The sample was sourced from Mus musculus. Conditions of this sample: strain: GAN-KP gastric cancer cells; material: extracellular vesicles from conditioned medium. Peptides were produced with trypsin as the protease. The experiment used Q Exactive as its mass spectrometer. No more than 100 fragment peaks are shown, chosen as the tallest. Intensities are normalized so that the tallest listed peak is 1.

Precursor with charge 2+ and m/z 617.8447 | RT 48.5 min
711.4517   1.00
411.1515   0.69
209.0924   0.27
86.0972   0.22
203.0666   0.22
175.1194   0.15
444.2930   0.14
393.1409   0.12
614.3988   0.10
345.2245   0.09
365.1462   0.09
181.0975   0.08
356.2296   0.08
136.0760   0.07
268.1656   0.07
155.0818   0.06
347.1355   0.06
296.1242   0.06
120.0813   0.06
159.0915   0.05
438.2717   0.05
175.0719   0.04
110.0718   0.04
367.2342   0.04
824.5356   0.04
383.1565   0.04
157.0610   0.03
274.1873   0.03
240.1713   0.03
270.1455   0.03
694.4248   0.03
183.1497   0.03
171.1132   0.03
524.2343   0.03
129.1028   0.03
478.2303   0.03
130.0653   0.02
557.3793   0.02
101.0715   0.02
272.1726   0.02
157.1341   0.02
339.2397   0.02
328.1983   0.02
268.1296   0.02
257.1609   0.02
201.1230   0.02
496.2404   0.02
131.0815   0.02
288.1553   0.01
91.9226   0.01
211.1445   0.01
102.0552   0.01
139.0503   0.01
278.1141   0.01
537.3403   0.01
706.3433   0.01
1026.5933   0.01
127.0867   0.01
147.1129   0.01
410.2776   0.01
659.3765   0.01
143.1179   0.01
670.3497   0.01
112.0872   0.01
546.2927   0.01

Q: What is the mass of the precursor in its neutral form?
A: Neutral mass = 2 × (m/z − 1.00728) = 1233.675 Da.

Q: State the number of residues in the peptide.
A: Number of residues: 12.

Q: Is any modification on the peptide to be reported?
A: Yes. Modification list: cyclisation to pyroglutamate on the N-terminus.

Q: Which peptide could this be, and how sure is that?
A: [Gln->pyro-Glu]-QPSDLPGIVAVR, probability 0.99

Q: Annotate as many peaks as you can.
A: Imm-L/I 86.0972 | Imm-Q 101.0715 | Imm-R-NH3 112.0872 | internal PG-CO 127.0867 | internal GI-CO 143.1179 | internal PG 155.0818 | internal GI 171.1132 | internal SD-CO 175.0719 | y1 175.1194 | a2 181.0975 | internal LP-CO 183.1497 | internal SD 203.0666 | b2 209.0924 | internal LP 211.1445 | y2-NH3 257.1609 | a3 268.1296 | internal LPG 268.1656 | y2 274.1873 | b3-H2O 278.1141 | b3 296.1242 | y3-NH3 328.1983 | y3 345.2245 | y7^2 356.2296 | internal PGIV 367.2342 | a4 383.1565 | b4-H2O 393.1409 | b4 411.1515 | internal PGIVA 438.2717 | y4 444.2930 | a5 496.2404 | b5 524.2343 | internal PGIVAV 537.3403 | y5 557.3793 | y6 614.3988 | y7-NH3 694.4248 | y7 711.4517 | y8 824.5356 | y10 1026.5933

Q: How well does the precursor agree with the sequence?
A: By calculation the m/z is 617.8431, which means an error of +2.5 ppm.

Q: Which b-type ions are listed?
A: b2, b3, b4 and b5.

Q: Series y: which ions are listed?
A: y1, y2, y3, y4, y5, y6, y7, y8 and y10.